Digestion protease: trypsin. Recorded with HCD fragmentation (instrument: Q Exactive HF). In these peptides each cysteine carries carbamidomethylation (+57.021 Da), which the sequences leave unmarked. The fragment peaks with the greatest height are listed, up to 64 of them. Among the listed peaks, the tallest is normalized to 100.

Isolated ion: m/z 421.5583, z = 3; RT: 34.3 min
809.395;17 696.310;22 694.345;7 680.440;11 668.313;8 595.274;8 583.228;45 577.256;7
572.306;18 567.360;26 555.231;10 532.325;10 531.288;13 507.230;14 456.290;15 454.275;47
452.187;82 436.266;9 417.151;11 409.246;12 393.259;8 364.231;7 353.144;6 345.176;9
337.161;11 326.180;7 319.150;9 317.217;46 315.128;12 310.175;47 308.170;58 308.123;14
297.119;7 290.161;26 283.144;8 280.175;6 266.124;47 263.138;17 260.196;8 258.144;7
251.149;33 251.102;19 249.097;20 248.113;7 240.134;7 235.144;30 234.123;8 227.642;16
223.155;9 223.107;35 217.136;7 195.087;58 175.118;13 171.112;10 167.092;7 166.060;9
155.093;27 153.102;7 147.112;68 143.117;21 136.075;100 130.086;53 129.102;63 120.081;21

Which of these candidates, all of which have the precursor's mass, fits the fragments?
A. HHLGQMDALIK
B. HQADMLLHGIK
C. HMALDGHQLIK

Answer: B
Matches among the b and y ions: 3 for A, 13 for B and 2 for C.

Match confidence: 99%
Explained peaks:
m/z 147.112: y1
m/z 260.196: y2
m/z 317.217: y3
m/z 454.275: y4
m/z 227.642: y4²⁺
m/z 567.360: y5
m/z 680.440: y6
m/z 266.124: b2
m/z 337.161: b3
m/z 452.187: b4
m/z 583.228: b5
m/z 696.310: b6
m/z 809.395: b7
m/z 129.102: y1-H2O
m/z 130.086: y1-NH3
m/z 436.266: y4-H2O
m/z 248.113: b2-H2O
m/z 249.097: b2-NH3
m/z 319.150: b3-H2O
m/z 555.231: a5
m/z 668.313: a6
m/z 308.170: int(LHG)
m/z 315.128: int(QAD)
m/z 364.231: int(LLH)
Further peaks fit a co-eluting peptide: KESYSVYVYK/3 at m/z 422.55, with b2 258.144, y2 310.175, b3 345.176, y3 409.246, y4 572.306, b5 595.274